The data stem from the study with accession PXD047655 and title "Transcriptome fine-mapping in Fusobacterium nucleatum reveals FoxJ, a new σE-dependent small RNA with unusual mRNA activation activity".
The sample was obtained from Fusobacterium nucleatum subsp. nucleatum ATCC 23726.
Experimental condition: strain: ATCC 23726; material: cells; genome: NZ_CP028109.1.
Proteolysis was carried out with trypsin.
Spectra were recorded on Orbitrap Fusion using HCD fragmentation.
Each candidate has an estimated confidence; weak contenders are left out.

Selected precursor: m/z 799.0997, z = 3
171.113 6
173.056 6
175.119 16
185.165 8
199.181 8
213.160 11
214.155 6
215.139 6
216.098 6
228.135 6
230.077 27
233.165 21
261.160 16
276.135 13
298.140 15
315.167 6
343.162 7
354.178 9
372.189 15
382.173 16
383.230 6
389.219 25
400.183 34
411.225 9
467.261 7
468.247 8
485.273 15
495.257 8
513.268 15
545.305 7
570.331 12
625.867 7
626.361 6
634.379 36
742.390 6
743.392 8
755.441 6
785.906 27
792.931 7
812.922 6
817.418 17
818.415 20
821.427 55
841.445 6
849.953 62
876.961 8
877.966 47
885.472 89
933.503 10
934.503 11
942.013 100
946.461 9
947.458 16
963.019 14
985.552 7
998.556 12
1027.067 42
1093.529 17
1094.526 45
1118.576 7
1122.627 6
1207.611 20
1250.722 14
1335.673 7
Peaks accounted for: y17(2+) (942.013) | y16(2+) (885.472) | y15(2+) (849.953) | y19(2+) (1027.067) | y10(2+) (634.379) | b5 (400.183) | b3 (230.077) | b5-H2O (382.173) | a6 (485.273) | a5 (372.189) | b6 (513.268) | y10-NH3 (1250.722) | y18(2+) (998.556) | y17-NH3(2+) (933.503) | y16-NH3(2+) (876.961) | b6-H2O (495.257) | b4 (343.162) | y13(2+) (792.931) | y10-NH3(2+) (625.867) | internal NI (228.135) | y14-NH3(2+) (812.922) | a4 (315.167) | b2 (173.056) | internal GL (171.113) | y15-NH3(2+) (841.445)
Suggested sequence: DGGLGIIAGGGMEPELLRENIRK (prob. 90%)
Formula: C102H175N31O33S; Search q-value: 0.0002; Source protein: Putative enoyl-[acyl-carrier-protein] reductase II (fabI, D5RC53); Protein's organism: Fusobacterium nucleatum; Observed mass: 2394.277 Da; Stretches of unproven order: D1-G2, G11-E13, P14-K23